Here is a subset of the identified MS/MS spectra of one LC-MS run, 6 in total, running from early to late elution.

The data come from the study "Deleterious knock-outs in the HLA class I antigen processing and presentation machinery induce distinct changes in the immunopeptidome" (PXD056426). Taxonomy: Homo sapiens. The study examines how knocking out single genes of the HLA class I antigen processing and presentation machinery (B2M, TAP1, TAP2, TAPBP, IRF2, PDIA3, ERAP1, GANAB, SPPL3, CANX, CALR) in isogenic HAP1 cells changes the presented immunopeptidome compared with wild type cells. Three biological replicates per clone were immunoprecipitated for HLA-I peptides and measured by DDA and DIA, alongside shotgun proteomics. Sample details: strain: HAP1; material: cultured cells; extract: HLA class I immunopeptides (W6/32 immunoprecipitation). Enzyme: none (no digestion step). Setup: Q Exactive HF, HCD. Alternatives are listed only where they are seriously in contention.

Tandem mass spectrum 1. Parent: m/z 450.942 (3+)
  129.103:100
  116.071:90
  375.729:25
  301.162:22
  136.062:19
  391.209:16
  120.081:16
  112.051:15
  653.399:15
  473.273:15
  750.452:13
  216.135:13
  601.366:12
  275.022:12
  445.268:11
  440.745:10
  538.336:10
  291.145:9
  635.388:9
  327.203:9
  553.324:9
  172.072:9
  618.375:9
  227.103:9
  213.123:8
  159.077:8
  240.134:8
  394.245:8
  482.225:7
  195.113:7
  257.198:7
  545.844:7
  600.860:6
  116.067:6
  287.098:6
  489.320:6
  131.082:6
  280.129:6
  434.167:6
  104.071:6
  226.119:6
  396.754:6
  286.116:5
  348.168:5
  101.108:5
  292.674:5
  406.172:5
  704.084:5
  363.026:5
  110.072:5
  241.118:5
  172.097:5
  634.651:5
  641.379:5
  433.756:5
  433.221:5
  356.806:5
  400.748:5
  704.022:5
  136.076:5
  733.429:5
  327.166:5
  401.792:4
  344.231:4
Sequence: KESKKPPAKLQP, probability 90%
Theoretical neutral mass: 1349.8031 Da
Protein's organism: Homo sapiens
Precursor neutral mass: 1349.804 Da
Fragment matches:
  116.071 y_1 +P
  653.399 y_6
  327.203 y_6++
  750.452 y_7 +P
  375.729 y_7++
  473.273 b_4
  601.366 b_5 +K
  433.756 b_8++ +PPA
  618.375 b_11++ +KLQ
  226.119 y_2-H2O
  227.103 y_2-NH3
  733.429 y_7-NH3
  538.336 y_10-H2O++
  240.134 b_2-H2O
  241.118 b_2-NH3
  327.166 b_3-H2O
  292.674 b_5-NH3++
  101.108 a_1
  445.268 p-NH3+++
  344.231 int. SKK
  394.245 int. KPPA
  635.388 int. PPAKLQ

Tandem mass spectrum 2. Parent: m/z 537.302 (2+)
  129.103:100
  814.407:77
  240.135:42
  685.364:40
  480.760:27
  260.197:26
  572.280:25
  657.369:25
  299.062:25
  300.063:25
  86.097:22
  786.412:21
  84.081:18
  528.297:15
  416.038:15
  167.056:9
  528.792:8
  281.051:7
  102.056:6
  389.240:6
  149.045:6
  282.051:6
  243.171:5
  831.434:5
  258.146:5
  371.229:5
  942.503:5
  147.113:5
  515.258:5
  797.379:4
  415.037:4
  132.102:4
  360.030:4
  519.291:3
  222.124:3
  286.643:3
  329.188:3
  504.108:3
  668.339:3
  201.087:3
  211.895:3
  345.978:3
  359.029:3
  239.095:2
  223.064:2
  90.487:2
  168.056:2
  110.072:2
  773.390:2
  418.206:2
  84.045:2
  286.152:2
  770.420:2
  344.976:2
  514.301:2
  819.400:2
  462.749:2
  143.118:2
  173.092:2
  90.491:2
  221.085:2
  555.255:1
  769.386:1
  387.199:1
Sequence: RETQGIEKL, probability 99%
Theoretical neutral mass: 1072.5877 Da
Protein's organism: Homo sapiens
Precursor neutral mass: 1072.589 Da
Fragment matches:
  132.102 y_1 +L
  260.197 y_2 +K
  389.240 y_3 +E
  286.152 b_2 +RE
  387.199 b_3 +T
  515.258 b_4 +Q
  572.280 b_5 +G
  286.643 b_5++
  685.364 b_6 +I
  814.407 b_7 +E
  942.503 b_8 +K
  243.171 y_2-NH3
  371.229 y_3-H2O
  555.255 b_5-NH3
  668.339 b_6-NH3
  797.379 b_7-NH3
  462.749 b_8-H2O++
  657.369 a_6
  786.412 a_7
  528.297 p-H2O++
  528.792 p-NH3++
  84.045 Imm-E-H2O
  84.081 Imm-K-NH3
  86.097 Imm-L/I
  102.056 Imm-E

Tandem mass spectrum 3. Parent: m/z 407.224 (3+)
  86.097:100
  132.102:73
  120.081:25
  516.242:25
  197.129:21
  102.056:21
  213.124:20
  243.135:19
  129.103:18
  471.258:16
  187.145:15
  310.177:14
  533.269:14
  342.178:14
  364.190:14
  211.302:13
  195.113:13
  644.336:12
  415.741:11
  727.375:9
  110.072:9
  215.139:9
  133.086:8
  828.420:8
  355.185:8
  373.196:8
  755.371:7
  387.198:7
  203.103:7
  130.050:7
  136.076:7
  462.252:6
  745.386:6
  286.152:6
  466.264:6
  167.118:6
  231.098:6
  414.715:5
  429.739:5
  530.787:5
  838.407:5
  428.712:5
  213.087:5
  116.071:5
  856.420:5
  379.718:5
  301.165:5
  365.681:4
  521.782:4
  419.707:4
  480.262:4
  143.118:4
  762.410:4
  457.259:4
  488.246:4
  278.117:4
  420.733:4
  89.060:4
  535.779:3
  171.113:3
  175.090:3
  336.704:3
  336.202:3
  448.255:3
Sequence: RETEKTLTEL, probability 99%
Theoretical neutral mass: 1218.6456 Da
Protein's organism: Homo sapiens
Precursor neutral mass: 1218.650 Da
Fragment matches:
  132.102 y_1 +L
  286.152 b_2 +RE
  387.198 b_3 +T
  516.242 b_4 +E
  644.336 b_5 +K
  745.386 b_6 +T
  373.196 b_6++
  429.739 b_7++ +L
  480.262 b_8++ +T
  243.135 y_2-H2O
  727.375 b_6-H2O
  364.190 b_6-H2O++
  420.733 b_7-H2O++
  471.258 b_8-H2O++
  535.779 b_9-H2O++
  488.246 a_4
  187.145 int. TL-CO
  197.129 int. TL-H2O
  203.103 int. ET-CO
  213.087 int. ET-H2O
  215.139 int. TL
  231.098 int. ET
  86.097 Imm-L/I
  102.056 Imm-E

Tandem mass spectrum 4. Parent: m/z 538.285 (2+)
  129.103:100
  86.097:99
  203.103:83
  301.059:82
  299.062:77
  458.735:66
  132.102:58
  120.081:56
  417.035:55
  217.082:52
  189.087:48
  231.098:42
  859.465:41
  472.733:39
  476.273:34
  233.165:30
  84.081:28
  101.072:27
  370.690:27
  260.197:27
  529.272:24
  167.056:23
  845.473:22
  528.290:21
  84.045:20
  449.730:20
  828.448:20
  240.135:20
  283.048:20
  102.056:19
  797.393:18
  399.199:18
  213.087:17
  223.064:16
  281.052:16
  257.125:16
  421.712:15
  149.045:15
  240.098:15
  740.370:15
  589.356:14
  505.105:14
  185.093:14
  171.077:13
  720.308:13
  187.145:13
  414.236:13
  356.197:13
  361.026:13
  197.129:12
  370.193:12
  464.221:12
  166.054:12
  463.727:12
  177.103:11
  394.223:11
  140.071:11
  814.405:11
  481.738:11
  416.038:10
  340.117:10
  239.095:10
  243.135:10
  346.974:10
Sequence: TEQQISEKL, probability 99%
Theoretical neutral mass: 1074.5557 Da
Protein's organism: Homo sapiens
Precursor neutral mass: 1074.555 Da
Fragment matches:
  132.102 y_1 +L
  260.197 y_2 +K
  476.273 y_4 +SE
  589.356 y_5 +I
  845.473 y_7 +QQ
  231.098 b_2 +TE
  828.448 y_7-NH3
  414.236 y_7-H2O++
  213.087 b_2-H2O
  464.221 b_8-NH3++
  203.103 a_2
  84.045 Imm-E-H2O
  84.081 Imm-K-NH3
  86.097 Imm-L/I
  101.072 Imm-Q
  102.056 Imm-E

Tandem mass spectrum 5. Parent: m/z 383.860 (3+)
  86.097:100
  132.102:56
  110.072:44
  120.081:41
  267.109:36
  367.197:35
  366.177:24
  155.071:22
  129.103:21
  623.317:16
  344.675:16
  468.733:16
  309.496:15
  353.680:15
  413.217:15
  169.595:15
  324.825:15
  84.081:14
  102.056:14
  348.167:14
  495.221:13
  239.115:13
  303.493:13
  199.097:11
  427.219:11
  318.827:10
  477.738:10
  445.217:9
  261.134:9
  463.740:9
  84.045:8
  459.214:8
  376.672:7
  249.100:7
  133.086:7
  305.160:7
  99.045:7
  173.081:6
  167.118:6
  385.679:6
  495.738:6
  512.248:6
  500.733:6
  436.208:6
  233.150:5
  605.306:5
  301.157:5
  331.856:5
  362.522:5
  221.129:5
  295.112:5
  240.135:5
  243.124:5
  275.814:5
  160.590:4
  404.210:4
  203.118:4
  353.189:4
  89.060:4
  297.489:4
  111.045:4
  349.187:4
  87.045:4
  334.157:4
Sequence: HEVEKM(+15.99)FTL, probability 99%
Theoretical neutral mass: 1148.5536 Da
Protein's organism: Homo sapiens
Precursor neutral mass: 1148.558 Da
Fragment matches:
  132.102 y_1 +L
  233.150 y_2 +T
  267.109 b_2 +HE
  366.177 b_3 +V
  495.221 b_4 +E
  623.317 b_5 +K
  385.679 b_6++ +M(+15.99)
  459.214 b_7++ +F
  249.100 b_2-H2O
  348.167 b_3-H2O
  605.306 b_5-H2O
  376.672 b_6-H2O++
  500.733 b_8-H2O++
  239.115 a_2
  295.112 int. M(+15.99)F
  84.045 Imm-E-H2O
  84.081 Imm-K-NH3
  86.097 Imm-L/I
  102.056 Imm-E
  110.072 Imm-H
  120.081 Imm-F

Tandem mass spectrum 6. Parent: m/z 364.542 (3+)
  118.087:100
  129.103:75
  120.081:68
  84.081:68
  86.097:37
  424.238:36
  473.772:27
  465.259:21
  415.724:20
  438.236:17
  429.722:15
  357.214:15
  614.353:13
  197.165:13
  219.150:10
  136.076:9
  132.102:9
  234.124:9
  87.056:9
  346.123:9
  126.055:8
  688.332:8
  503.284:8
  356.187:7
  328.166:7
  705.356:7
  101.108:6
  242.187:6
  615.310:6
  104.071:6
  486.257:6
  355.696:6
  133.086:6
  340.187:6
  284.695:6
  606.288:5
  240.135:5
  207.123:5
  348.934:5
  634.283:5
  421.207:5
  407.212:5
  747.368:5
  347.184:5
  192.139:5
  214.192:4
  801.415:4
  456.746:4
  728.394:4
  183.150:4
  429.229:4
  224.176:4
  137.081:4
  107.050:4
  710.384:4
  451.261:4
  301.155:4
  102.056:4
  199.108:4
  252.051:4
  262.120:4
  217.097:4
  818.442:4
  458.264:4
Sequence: KIDEKNFVV, probability 99%
Theoretical neutral mass: 1090.6023 Da
Protein's organism: Homo sapiens
Precursor neutral mass: 1090.604 Da
Fragment matches:
  118.087 y_1 +V
  242.187 b_2 +KI
  357.214 b_3 +D
  486.257 b_4 +E
  614.353 b_5 +K
  728.394 b_6 +N
  438.236 b_7++ +F
  224.176 b_2-H2O
  340.187 b_3-NH3
  710.384 b_6-H2O
  355.696 b_6-H2O++
  356.187 b_6-NH3++
  429.229 b_7-H2O++
  429.722 b_7-NH3++
  101.108 a_1
  214.192 a_2
  458.264 a_4
  234.124 int. NF-CO
  262.120 int. NF
  84.081 Imm-K-NH3
  86.097 Imm-L/I
  87.056 Imm-N
  102.056 Imm-E
  120.081 Imm-F